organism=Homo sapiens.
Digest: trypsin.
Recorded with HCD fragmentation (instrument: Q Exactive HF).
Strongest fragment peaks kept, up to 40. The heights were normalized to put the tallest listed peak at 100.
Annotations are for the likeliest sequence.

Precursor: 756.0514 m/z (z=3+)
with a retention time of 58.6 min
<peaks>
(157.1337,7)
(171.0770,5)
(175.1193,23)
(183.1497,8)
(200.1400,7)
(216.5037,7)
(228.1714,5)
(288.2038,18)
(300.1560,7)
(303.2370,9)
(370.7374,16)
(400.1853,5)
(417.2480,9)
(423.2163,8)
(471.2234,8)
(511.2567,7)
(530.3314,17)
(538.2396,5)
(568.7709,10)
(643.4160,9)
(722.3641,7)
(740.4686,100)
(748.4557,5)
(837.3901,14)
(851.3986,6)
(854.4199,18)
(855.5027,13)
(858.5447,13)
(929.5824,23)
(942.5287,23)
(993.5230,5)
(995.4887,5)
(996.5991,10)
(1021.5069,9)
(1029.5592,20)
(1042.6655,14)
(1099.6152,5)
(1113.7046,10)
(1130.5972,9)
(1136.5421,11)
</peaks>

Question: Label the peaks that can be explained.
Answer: 175.1193: y1; 288.2038: y2; 300.1560: internal-DK[Propionyl]; 370.7374: y6²⁺; 417.2480: y3; 423.2163: b3; 511.2567: b7²⁺; 530.3314: y4; 538.2396: b4; 568.7709: b8²⁺; 643.4160: y5; 722.3641: b5; 740.4686: y6; 837.3901: b6; 855.5027: y7; 942.5287: y8; 993.5230: a7; 1021.5069: b7; 1029.5592: y9; 1130.5972: y10; 1136.5421: b8

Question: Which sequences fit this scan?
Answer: VWHDK[Propionyl]DK[Propionyl]DTSSDPLLELR [90%]

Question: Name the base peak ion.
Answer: At m/z 740.4686: y6, corresponding to the last 6 residues (PLLELR), charge 1+.

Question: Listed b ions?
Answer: b3, b4, b5, b6, b7 and b8.

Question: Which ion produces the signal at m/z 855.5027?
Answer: m/z 855.5027 is identified as y7, representing the last 7 residues (DPLLELR), charge 1+.

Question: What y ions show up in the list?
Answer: y1, y2, y3, y4, y5, y6, y7, y8, y9 and y10.